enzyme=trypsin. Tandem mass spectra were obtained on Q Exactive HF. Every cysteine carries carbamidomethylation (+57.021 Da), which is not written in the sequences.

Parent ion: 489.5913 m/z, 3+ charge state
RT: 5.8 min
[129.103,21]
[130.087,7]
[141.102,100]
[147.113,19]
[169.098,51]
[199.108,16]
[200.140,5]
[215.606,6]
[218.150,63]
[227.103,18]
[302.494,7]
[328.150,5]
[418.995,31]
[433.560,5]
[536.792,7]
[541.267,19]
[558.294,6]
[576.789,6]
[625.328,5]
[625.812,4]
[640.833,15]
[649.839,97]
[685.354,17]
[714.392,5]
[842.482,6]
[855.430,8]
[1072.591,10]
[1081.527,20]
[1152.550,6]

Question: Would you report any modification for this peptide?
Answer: No, none to report.

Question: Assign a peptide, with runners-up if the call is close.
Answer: PAPETEKRPQDAK
Confidence: 99%
Runners-up: nothing close

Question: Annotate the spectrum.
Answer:
129.10 y1-H2O
130.09 y1-NH3
141.10 a2
147.11 y1
169.10 b2
199.11 internal-PE-CO
200.14 y2-H2O
218.15 y2
227.10 internal-PE
328.15 internal-PET
433.56 y11 3+
536.79 y9 2+
541.27 y5-NH3
558.29 y5
640.83 y11-H2O 2+
649.84 y11 2+
685.35 y12 2+
714.39 y6
842.48 y7